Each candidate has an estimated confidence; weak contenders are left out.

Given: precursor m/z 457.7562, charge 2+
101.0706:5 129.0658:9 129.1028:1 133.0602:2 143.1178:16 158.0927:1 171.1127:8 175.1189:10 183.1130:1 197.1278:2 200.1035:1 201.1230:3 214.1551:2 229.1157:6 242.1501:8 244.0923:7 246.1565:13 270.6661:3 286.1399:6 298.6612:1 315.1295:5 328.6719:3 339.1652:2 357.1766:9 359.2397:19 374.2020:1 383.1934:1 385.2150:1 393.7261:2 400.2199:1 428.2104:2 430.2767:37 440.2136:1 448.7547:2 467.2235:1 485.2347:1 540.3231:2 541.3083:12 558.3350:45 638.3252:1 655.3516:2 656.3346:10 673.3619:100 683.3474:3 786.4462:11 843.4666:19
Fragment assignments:
mz,ion
175.12,y1
246.16,y2
430.28,y4
558.34,y5
673.36,y6
242.15,b2
357.18,b3
485.23,b4
158.09,y1-NH3
541.31,y5-NH3
655.35,y6-H2O
656.33,y6-NH3
328.67,y6-NH3 2+
339.17,b3-H2O
467.22,b4-H2O
214.16,a2
448.75,prec-H2O 2+
244.09,internal QD
428.21,internal DQLA
101.07,Imm-Q
Proposed peptide: LQDQLAAR
P(correct): 55%
Competing matches: QLDQLAAR, probability 35%
Neutral mass: 913.498 Da

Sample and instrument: The sample was obtained from Homo sapiens. Sample details: strain: HEK293T; material: cells, anti-FLAG immunoprecipitate (DVL3 gel band); genotype: FLAG-DVL3 overexpression; treatment: CK2α co-expression; extract: unenriched digest. The proteins were cleaved with trypsin. MS instrument: LTQ Orbitrap Elite | fragmentation: HCD.